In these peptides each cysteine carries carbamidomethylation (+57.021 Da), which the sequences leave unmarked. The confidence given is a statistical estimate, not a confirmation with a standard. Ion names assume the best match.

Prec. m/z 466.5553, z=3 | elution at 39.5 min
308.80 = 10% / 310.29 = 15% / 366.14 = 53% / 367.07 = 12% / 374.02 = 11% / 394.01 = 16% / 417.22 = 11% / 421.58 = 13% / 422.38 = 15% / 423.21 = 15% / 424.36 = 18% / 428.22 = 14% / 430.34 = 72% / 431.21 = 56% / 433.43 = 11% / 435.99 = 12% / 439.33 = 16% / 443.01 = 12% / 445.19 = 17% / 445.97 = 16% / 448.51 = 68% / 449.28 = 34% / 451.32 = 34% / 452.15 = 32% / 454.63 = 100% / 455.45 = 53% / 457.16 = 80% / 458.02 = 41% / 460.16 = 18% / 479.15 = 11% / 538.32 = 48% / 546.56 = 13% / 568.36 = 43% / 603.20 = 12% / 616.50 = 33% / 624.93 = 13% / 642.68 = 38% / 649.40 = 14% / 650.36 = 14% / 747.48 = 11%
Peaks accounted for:
| m/z | ion |
|---|---|
| 310.29 | y2 +ER[+6.0201] |
| 424.36 | y3 +N |
| 538.32 | y4 +N |
| 616.50 | b5 |
| 308.80 | b5^2 |
| 366.14 | b6^2 +D |
What it could be: {"LFHFADENNER[+6.0201]": "almost certain"}
Modified residues: a heavy SILAC label on R11
Calculated mass: 1396.6467 Da
Matched intensity: 16%
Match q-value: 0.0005
Protein match: Translocating chain-associated membrane protein 2 (Tram2, Q924Z5)
Position in protein: 233-243
Species: Mus musculus
Order not shown by the fragments: L1-A5, E10-R11

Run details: The sample was sourced from Mus musculus. Sample conditions: strain: TtT/GF; material: cultured cells; silac mix: vehicle (light) and TGFβ (heavy); fraction: fraction 5. Peptides were produced with trypsin as the protease. Recorded on LTQ Orbitrap. Fragment masses are of low resolution, good to about 0.5 m/z.